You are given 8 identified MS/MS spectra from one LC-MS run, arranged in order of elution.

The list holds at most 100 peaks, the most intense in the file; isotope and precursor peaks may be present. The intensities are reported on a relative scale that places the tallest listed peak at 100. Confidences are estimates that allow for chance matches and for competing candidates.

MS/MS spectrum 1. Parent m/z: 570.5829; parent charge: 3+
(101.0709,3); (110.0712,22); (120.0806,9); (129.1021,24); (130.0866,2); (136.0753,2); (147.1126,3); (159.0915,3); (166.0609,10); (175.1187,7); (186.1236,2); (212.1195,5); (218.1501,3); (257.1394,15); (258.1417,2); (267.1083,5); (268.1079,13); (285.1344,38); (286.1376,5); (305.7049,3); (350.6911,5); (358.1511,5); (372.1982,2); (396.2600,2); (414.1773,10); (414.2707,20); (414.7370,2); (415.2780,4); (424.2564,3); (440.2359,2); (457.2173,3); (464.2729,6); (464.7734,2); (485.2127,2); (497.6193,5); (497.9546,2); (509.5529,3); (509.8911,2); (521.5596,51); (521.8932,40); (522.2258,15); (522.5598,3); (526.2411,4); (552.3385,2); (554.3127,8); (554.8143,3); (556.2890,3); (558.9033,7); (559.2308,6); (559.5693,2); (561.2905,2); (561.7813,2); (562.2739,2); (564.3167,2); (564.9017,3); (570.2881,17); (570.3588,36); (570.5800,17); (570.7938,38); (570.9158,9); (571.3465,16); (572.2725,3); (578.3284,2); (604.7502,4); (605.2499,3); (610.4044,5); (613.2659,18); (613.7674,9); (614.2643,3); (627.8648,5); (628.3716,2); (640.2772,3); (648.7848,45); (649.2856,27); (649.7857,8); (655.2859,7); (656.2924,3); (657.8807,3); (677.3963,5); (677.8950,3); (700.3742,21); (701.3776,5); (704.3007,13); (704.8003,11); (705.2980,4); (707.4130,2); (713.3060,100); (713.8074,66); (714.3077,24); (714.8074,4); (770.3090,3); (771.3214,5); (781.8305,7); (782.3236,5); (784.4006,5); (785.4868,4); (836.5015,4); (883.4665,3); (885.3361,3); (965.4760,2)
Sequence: FHEAPSRDDETFCR [99%]
Ion assignments: y12++ at 713.3060 | y12++ 13C at 713.8074 | y13+++ at 521.5596 | y11++ at 648.7848 | y13+++ 13C at 521.8932 | b2 at 285.1344 | y11++ 13C at 649.2856 | y12++ 13C2 at 714.3077 | Imm-H at 110.0712 | y10++ at 613.2659 | parent+++ at 570.5800 | y13+++ 13C2 at 522.2258 | a2 at 257.1394 | y12-H2O++ at 704.3007 | y12-H2O++ 13C at 704.8003 | b3 at 414.1773 | y10++ 13C at 613.7674 | Imm-F at 120.0806 | parent+++ 13C at 570.9158 | y11++ 13C2 at 649.7857 | y5 at 655.2859 | y1 at 175.1187 | y13++ at 781.8305 | b2 13C at 286.1376 | int. HE at 267.1083 | y10-NH3++ at 604.7502 | y12-H2O++ 13C2 at 705.2980 | y12++ 13C3 at 714.8074 | y4 at 526.2411 | a4 at 457.2173 | y5 13C at 656.2924 | y13+++ 13C3 at 522.5598 | y10++ 13C2 at 614.2643 | y7 at 885.3361 | y11-NH3++ at 640.2772 | y6 at 770.3090 | y10-NH3++ 13C at 605.2499 | parent-NH3+++ at 564.9017 | b4 at 485.2127 | a2 13C at 258.1417

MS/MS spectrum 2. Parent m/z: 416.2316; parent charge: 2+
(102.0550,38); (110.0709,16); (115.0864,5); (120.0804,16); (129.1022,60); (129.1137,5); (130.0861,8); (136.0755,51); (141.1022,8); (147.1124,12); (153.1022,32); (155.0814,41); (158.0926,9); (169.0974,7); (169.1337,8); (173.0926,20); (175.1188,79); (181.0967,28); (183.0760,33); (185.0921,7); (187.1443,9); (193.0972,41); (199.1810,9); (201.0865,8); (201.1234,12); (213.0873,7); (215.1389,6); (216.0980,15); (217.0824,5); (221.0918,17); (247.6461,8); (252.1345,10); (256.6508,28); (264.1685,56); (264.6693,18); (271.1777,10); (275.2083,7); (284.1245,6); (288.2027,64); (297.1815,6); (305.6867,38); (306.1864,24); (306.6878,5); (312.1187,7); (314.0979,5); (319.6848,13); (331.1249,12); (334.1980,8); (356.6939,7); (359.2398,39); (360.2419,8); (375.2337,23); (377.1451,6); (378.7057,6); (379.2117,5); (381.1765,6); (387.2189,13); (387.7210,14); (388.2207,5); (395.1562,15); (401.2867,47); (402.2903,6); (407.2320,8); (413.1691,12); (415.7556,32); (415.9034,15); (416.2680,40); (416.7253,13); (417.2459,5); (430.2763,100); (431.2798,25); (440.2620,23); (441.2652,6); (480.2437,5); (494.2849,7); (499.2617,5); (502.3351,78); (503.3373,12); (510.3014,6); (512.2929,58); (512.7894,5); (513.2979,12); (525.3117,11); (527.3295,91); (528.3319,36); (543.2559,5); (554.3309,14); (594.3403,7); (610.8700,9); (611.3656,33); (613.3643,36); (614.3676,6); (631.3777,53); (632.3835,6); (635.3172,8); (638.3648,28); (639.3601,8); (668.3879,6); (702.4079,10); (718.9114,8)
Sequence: EAETLIR [99%]
Ion assignments: y1 at 175.1188 | y4 at 502.3351 | y2 at 288.2027 | y5 at 631.3777 | y3 at 401.2867 | a1 at 102.0550 | y5-H2O at 613.3643 | b2-H2O at 183.0760 | a2 at 173.0926 | b4-H2O at 413.1691 | y4 13C at 503.3373 | y6 at 702.4079 | y2-NH3 at 271.1777 | y1-NH3 at 158.0926 | b2 at 201.0865 | b3-H2O at 312.1187 | y5-H2O 13C at 614.3676 | y5 13C at 632.3835 | y3 13C at 402.2903 | Imm-R at 129.1137

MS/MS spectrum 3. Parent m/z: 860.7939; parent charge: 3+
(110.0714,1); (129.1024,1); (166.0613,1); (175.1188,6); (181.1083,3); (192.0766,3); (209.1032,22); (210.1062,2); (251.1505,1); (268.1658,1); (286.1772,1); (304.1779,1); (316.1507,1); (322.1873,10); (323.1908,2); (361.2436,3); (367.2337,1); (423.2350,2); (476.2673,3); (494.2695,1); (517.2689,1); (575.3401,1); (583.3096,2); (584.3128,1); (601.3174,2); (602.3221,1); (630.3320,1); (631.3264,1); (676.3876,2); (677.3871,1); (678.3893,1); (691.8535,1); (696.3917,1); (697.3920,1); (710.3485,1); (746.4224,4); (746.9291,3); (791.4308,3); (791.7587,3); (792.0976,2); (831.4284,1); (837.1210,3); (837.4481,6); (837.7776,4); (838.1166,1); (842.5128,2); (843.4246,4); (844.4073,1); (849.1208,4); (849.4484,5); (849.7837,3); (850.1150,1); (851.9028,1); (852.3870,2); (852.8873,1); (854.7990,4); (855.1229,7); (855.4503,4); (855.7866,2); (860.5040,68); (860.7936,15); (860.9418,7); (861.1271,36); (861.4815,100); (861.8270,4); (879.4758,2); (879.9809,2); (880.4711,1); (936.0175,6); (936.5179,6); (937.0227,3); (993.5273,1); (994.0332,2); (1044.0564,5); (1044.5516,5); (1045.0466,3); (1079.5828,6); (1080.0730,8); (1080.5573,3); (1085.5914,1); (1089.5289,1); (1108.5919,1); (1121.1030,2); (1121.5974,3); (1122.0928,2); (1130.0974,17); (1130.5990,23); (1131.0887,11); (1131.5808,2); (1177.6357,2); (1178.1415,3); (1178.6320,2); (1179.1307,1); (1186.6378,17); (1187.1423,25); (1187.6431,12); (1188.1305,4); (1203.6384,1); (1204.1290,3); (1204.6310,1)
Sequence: AHLTATDLHEHRLPTLKENLDR [99%]
Ion assignments: parent+++ 13C at 861.1271 | y20++ 13C at 1187.1423 | y19++ 13C at 1130.5990 | b2 at 209.1032 | y19++ at 1130.0974 | y20++ at 1186.6378 | parent+++ at 860.7936 | y20++ 13C2 at 1187.6431 | b3 at 322.1873 | parent-NH3+++ at 855.1229 | y1 at 175.1188 | y15++ at 936.0175 | y15++ 13C at 936.5179 | y18++ at 1079.5828 | y17++ 13C at 1044.5516 | y17++ at 1044.0564 | parent-NH3+++ 13C at 855.4503 | parent-H2O+++ at 854.7990 | y12++ at 746.4224 | y20-H2O++ 13C at 1178.1415 | y20+++ 13C at 791.7587 | b19-H2O++ at 1080.5573 | b5-H2O at 476.2673 | a2 at 181.1083 | y12++ 13C at 746.9291 | y19-NH3++ at 1121.5974 | y15++ 13C2 at 937.0227 | y20+++ at 791.4308 | y17++ 13C2 at 1045.0466 | parent-NH3+++ 13C2 at 855.7866 | y16++ 13C at 994.0332 | y20+++ 13C2 at 792.0976 | y20-H2O++ at 1177.6357 | y14++ at 879.4758 | b4 at 423.2350 | y19-NH3++ 13C at 1122.0928 | b3 13C at 323.1908 | b2 13C at 210.1062 | y14++ 13C at 879.9809 | y19-H2O++ at 1121.1030 | Imm-H at 110.0714 | int. LTA at 286.1772 | y16++ at 993.5273 | b5 at 494.2695 | y9 at 1085.5914 | b7 at 710.3485 | b21++ at 1203.6384 | b10 at 1089.5289 | int. LTA-H2O at 268.1658 | int. HL at 251.1505 | b3-H2O at 304.1779 | b12++ at 691.8535 | y4 at 517.2689

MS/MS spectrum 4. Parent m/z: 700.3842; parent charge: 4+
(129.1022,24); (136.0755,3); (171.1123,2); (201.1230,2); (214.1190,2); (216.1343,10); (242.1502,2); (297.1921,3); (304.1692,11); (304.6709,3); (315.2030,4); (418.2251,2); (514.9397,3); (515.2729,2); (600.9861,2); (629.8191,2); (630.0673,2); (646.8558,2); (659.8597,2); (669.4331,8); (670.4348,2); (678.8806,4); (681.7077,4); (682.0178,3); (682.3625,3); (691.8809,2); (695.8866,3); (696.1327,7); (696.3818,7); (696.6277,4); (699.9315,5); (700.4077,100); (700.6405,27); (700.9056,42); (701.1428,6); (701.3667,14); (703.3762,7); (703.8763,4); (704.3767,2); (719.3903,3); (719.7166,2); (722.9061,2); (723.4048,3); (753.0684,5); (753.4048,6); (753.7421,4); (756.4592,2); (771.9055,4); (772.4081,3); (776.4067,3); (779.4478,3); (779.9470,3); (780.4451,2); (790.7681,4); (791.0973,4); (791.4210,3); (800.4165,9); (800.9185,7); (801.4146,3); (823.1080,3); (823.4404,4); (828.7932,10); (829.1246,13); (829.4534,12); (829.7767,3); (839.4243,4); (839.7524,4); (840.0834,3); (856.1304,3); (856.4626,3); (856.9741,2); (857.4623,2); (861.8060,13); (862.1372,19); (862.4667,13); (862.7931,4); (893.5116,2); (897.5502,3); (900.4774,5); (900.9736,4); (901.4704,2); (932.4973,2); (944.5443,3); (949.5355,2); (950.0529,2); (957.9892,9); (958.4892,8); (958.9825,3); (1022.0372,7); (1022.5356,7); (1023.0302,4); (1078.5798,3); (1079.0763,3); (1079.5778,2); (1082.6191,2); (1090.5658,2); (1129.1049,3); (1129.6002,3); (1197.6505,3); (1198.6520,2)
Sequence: SKVNLTIKDSLGHSQILELDERFR [99%]
Ion assignments: y22+++ 13C at 862.1372 | y22+++ at 861.8060 | y22+++ 13C2 at 862.4667 | y4++ at 304.1692 | b2 at 216.1343 | y13++ at 800.4165 | y16++ at 957.9892 | y16++ 13C at 958.4892 | y13++ 13C at 800.9185 | y11++ at 703.3762 | y17++ 13C at 1022.5356 | y17++ at 1022.0372 | parent-NH3++++ 13C at 696.3818 | parent-NH3++++ at 696.1327 | y19+++ 13C at 753.4048 | y19+++ at 753.0684 | y15++ at 900.4774 | y20+++ 13C at 791.0973 | y15++ 13C at 900.9736 | y11++ 13C at 703.8763 | b3 at 315.2030 | parent-NH3++++ 13C2 at 696.6277 | y20+++ at 790.7681 | y19+++ 13C2 at 753.7421 | y12++ at 771.9055 | y17++ 13C2 at 1023.0302 | y16++ 13C2 at 958.9825 | y19++ at 1129.1049 | y4++ 13C at 304.6709 | y13++ 13C2 at 801.4146 | y12++ 13C at 772.4081 | y18++ 13C at 1079.0763 | y19++ 13C at 1129.6002 | parent-H2O++++ at 695.8866 | y18++ at 1078.5798 | y18+++ at 719.3903 | b3-H2O at 297.1921 | y13-H2O++ at 791.4210 | y12+++ at 514.9397 | y6++ at 418.2251 | y12+++ 13C at 515.2729 | int. VN at 214.1190 | y18++ 13C2 at 1079.5778 | int. SL at 201.1230 | y15++ 13C2 at 901.4704 | int. QI at 242.1502 | y10++ at 659.8597 | b7 at 756.4592 | y11++ 13C2 at 704.3767 | int. LG at 171.1123

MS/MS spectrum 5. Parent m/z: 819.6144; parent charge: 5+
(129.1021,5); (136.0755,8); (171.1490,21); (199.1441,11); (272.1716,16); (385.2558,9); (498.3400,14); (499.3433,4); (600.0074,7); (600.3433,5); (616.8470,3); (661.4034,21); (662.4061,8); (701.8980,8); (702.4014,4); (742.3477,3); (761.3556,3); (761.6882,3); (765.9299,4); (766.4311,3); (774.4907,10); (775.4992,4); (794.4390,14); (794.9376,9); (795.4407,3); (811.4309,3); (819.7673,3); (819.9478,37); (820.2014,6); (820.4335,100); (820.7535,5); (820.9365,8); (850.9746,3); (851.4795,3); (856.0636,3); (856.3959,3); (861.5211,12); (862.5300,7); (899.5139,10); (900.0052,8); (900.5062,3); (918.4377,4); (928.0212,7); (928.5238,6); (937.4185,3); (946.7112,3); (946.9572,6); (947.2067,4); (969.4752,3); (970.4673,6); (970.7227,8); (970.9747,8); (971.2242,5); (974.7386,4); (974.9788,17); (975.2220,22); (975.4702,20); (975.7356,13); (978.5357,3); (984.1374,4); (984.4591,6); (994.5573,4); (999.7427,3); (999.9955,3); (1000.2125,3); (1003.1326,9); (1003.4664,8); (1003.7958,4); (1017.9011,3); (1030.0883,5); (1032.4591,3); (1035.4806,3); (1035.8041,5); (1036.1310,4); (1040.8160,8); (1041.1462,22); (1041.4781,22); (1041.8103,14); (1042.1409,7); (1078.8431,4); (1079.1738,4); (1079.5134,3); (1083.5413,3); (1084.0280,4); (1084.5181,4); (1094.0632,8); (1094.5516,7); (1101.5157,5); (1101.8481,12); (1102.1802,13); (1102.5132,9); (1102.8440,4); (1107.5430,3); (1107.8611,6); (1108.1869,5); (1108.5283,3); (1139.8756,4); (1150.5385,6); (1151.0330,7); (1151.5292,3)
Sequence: VVLDTDNARFGGFGRQDVSMPHFTDGEGNLSLYLLPR [90%]
Ion assignments: b29+++ 13C2 at 1041.4781 | b29+++ 13C at 1041.1462 | y5 at 661.4034 | a2 at 171.1490 | y2 at 272.1716 | b29+++ 13C3 at 1041.8103 | y4 at 498.3400 | y7 at 861.5211 | b2 at 199.1441 | y6 at 774.4907 | y3 at 385.2558 | y5 13C at 662.4061 | Imm-Y at 136.0755 | b29+++ at 1040.8160 | y7 13C at 862.5300 | y6 13C at 775.4992 | y4 13C at 499.3433 | b20++ at 1083.5413 | y26+++ at 969.4752

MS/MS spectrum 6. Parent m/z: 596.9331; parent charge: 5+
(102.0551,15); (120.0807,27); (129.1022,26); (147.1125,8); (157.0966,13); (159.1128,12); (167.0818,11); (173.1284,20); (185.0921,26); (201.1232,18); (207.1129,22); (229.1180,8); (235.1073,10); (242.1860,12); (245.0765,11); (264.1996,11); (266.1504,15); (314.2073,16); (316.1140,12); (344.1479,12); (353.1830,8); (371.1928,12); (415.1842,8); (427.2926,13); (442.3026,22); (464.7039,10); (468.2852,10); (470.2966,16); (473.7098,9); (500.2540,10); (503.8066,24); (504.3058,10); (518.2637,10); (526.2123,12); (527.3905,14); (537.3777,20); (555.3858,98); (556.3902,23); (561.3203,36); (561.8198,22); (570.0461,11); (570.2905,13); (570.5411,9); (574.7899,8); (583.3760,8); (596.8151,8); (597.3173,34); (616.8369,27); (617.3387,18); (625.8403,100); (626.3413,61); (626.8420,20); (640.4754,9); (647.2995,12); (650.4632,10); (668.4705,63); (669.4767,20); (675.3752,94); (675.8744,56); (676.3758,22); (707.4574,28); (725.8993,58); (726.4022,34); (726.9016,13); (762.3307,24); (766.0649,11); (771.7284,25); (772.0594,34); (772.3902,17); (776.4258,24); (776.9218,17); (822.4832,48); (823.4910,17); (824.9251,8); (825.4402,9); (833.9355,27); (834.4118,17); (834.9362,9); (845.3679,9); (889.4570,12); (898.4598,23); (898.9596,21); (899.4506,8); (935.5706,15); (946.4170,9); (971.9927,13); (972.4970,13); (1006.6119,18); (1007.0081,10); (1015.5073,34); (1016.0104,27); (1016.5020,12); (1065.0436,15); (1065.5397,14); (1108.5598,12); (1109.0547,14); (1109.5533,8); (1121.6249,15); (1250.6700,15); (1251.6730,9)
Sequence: LKSIIIPSVSFEDTTVEDAIDYLRKK [99%]
Ion assignments: y10++ at 625.8403 | b5 at 555.3858 | y11++ at 675.3752 | b6 at 668.4705 | y10++ 13C at 626.3413 | y12++ at 725.8993 | y11++ 13C at 675.8744 | y6 at 822.4832 | y9++ at 561.3203 | y17++ at 1015.5073 | y12++ 13C at 726.4022 | y20+++ 13C at 772.0594 | y5 at 707.4574 | y10-H2O++ at 616.8369 | Imm-F at 120.0807 | y17++ 13C at 1016.0104 | y14++ at 833.9355 | y1-H2O at 129.1022 | int. PS at 185.0921 | y20+++ at 771.7284 | y13++ at 776.4258 | y8++ at 503.8066 | y15++ at 898.4598 | b5 13C at 556.3902 | b4 at 442.3026 | int. SF-CO at 207.1129 | y9++ 13C at 561.8198 | y11++ 13C2 at 676.3758 | y15++ 13C at 898.9596 | b5-H2O at 537.3777 | b6 13C at 669.4767 | int. SI-CO at 173.1284 | y10++ 13C2 at 626.8420 | y10-H2O++ 13C at 617.3387 | int. SI at 201.1232 | y8 at 1006.6119 | y6 13C at 823.4910 | y13++ 13C at 776.9218 | y20+++ 13C2 at 772.3902 | int. SII at 314.2073 | y10 at 1250.6700 | y9 at 1121.6249 | y18++ at 1065.0436 | y7 at 935.5706 | Imm-E at 102.0551 | y18++ 13C at 1065.5397 | a5 at 527.3905 | y19++ 13C at 1109.0547 | y12++ 13C2 at 726.9016 | y16++ 13C at 972.4970 | int. PS-CO at 157.0966 | y16++ at 971.9927 | int. SIII at 427.2926 | int. EDA at 316.1140 | int. PSVS at 371.1928 | y15-H2O++ at 889.4570 | y19++ at 1108.5598 | int. VED at 344.1479 | b2 at 242.1860 | int. ED at 245.0765 | int. PS-H2O at 167.0818 | int. SF at 235.1073 | y8++ 13C at 504.3058 | b6-H2O at 650.4632 | y7++ at 468.2852 | int. PSVSF at 518.2637 | y17-NH3++ at 1007.0081 | y10 13C at 1251.6730 | a6 at 640.4754 | int. VEDA at 415.1842 | y1 at 147.1125 | y19++ 13C2 at 1109.5533 | int. VE at 229.1180 | y14-H2O++ at 824.9251

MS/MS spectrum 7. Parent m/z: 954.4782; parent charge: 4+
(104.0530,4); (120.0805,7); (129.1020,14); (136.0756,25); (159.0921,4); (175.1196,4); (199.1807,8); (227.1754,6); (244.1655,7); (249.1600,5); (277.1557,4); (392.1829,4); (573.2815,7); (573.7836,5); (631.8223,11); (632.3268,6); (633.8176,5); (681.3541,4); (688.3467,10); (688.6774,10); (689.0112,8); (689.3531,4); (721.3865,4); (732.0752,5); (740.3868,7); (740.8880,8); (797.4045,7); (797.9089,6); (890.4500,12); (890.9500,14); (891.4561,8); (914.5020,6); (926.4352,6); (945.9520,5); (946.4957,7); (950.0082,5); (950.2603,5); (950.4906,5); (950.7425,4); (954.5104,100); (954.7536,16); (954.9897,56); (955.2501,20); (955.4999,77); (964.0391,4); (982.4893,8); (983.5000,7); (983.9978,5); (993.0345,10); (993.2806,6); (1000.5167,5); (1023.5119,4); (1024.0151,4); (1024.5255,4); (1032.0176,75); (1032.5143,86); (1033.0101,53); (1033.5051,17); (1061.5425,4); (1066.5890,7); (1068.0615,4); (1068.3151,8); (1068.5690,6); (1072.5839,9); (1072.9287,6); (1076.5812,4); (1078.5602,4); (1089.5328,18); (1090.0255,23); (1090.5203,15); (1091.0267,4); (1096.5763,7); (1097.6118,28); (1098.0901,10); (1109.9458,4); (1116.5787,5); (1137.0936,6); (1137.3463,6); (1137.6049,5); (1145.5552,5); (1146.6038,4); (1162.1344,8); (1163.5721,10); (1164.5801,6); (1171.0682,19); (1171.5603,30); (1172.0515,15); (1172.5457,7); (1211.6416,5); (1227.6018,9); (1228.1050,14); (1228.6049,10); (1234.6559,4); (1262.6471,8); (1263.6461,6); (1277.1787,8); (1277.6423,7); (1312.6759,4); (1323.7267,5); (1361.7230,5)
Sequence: AGGAGLNLTSASYVVLYDPWWNPAVESQAIDRTHR [90%]
Ion assignments: y17++ 13C at 1032.5143 | y17++ at 1032.0176 | y17++ 13C2 at 1033.0101 | y19++ 13C at 1171.5603 | Imm-Y at 136.0756 | y18++ 13C at 1090.0255 | y19++ at 1171.0682 | y18++ at 1089.5328 | y17++ 13C3 at 1033.5051 | y18++ 13C2 at 1090.5203 | y15++ 13C at 890.9500 | y20++ 13C at 1228.1050 | y15++ at 890.4500 | y17+++ at 688.3467 | b13 at 1163.5721 | y17+++ 13C at 688.6774 | y20++ 13C2 at 1228.6049 | y20++ at 1227.6018 | y17+++ 13C2 at 689.0112 | b12-H2O at 982.4893 | b14 at 1262.6471 | y13++ 13C at 740.8880 | y15++ 13C2 at 891.4561 | b12-H2O 13C at 983.5000 | y14++ at 797.4045 | y13++ at 740.3868 | b13 13C at 1164.5801 | y14++ 13C at 797.9089 | b14 13C at 1263.6461 | b12 at 1000.5167 | b13-H2O at 1145.5552 | b15 at 1361.7230 | y1 at 175.1196 | y18++ 13C3 at 1091.0267 | y17-NH3++ 13C2 at 1024.5255 | y17-NH3++ at 1023.5119 | y17-NH3++ 13C at 1024.0151 | Imm-W at 159.0921 | int. LYD at 392.1829

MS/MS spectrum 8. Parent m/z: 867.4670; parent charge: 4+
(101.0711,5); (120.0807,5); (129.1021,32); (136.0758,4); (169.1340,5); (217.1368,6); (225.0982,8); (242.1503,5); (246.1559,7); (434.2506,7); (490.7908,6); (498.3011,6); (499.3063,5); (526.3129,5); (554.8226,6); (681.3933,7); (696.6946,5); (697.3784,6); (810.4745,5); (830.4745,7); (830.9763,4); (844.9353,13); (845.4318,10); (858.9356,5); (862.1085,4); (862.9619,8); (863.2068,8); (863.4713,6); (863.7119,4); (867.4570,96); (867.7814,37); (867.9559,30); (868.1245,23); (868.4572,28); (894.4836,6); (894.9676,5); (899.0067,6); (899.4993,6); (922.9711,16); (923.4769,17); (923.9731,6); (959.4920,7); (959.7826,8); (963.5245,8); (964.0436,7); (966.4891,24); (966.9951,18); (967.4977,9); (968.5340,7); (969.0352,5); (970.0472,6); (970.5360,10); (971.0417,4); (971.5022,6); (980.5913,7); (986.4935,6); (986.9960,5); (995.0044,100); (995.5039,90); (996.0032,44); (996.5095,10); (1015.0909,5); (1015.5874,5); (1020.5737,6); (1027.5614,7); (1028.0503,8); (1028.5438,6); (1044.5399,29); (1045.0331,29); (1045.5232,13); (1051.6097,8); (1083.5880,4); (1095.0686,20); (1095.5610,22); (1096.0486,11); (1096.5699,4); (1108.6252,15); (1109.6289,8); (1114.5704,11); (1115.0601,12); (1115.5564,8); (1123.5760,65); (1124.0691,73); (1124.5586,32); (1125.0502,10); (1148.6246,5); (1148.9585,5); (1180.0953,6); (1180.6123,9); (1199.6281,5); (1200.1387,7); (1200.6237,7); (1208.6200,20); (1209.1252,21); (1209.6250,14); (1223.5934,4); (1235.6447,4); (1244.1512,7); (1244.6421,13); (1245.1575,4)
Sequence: TEKPIQLGLAGLGTVGSGVYETLCRNHALLEAR [99%]
Ion assignments: y18++ at 995.0044 | y18++ 13C at 995.5039 | y21++ 13C at 1124.0691 | y21++ at 1123.5760 | y18++ 13C2 at 996.0032 | y19++ 13C at 1045.0331 | y19++ at 1044.5399 | y17++ at 966.4891 | y20++ 13C at 1095.5610 | y23++ 13C at 1209.1252 | y20++ at 1095.0686 | y23++ at 1208.6200 | y17++ 13C at 966.9951 | y16++ 13C at 923.4769 | y16++ at 922.9711 | b11 at 1108.6252 | y23++ 13C2 at 1209.6250 | y14++ at 844.9353 | y24++ 13C at 1244.6421 | y21-H2O++ at 1114.5704 | y14++ 13C at 845.4318 | y18++ 13C3 at 996.5095 | y17++ 13C2 at 967.4977 | parent-NH3++++ at 863.2068 | b11 13C at 1109.6289 | b10 at 1051.6097 | parent-H2O++++ at 862.9619 | y24++ at 1244.1512 | b21-NH3++ at 1027.5614 | b9 at 980.5913 | b8++ at 434.2506 | b14-H2O++ at 681.3933 | y2 at 246.1559 | y23-H2O++ 13C at 1200.1387 | b11++ at 554.8226 | y16++ 13C2 at 923.9731 | y18-NH3++ at 986.4935 | b6 at 697.3784 | y15++ at 894.4836 | b9++ at 490.7908 | y22++ at 1180.0953 | y19+++ at 696.6946 | b7 at 810.4745 | b10++ at 526.3129 | y23-H2O++ at 1199.6281 | y18-NH3++ 13C at 986.9960 | int. IQ at 242.1503 | Imm-Q at 101.0711 | y24-NH3++ at 1235.6447 | Imm-Y at 136.0758

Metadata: The sample under study is from Akkermansia muciniphila ATCC BAA-835. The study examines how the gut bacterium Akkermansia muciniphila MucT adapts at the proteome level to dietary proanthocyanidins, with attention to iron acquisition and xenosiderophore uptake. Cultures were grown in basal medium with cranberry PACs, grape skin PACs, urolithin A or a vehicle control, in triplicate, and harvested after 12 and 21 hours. The sample: strain: MucT (ATCC BAA-835); material: cells; medium: basal medium; treatment: vehicle control; time: 21 h. Proteins were cut into peptides with trypsin. Tandem mass spectra were obtained on Orbitrap Exploris 480 by means of HCD fragmentation.